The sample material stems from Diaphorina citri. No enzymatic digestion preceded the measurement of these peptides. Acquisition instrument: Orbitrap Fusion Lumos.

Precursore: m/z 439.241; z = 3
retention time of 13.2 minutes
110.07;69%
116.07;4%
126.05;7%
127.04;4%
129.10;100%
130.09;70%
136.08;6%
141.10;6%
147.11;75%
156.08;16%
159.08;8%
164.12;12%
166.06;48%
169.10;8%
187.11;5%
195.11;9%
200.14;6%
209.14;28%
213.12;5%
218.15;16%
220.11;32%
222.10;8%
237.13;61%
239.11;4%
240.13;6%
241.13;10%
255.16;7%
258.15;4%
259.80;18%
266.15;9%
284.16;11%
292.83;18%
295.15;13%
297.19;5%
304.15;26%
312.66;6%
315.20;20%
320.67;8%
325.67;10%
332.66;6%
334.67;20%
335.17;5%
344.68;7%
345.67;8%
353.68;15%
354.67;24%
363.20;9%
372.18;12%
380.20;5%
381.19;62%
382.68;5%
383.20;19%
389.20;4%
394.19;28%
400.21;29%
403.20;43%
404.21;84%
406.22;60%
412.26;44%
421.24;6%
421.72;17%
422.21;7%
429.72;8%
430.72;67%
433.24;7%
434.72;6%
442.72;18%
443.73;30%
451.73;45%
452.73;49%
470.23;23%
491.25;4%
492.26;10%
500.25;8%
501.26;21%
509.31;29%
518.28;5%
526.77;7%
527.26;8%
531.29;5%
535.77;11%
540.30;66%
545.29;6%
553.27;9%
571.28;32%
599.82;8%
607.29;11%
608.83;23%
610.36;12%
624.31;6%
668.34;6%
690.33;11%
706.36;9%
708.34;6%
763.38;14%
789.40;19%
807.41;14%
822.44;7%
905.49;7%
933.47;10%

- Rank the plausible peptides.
  VHTRPDTPPPAK
Conf.: firm
Also possible: none

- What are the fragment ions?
  147.11 is y1, 218.15 is y2, 315.20 is y3, 412.26 is y4, 509.31 is y5, 255.16 is y5++, 610.36 is y6, 822.44 is y8, 540.30 is y10++, 608.83 is y11++, 406.22 is y11+++, 237.13 is b2, 706.36 is b6, 353.68 is b6++, 807.41 is b7, 404.21 is b7++, 452.73 is b8++, 501.26 is b9++, 129.10 is y1-H2O, 130.09 is y1-NH3, 200.14 is y2-H2O, 297.19 is y3-H2O, 531.29 is y10-H2O++, 599.82 is y11-H2O++, 344.68 is b6-H2O++, 789.40 is b7-H2O, 443.73 is b8-H2O++, 492.26 is b9-H2O++, 209.14 is a2, 433.24 is p-H2O+++, 141.10 is PA-CO internal, 169.10 is PA internal, 195.11 is PP internal, 239.11 is HT internal, 258.15 is TR internal, 266.15 is PPA internal, 363.20 is PPPA internal, 470.23 is TRPD internal, 110.07 is imm(H)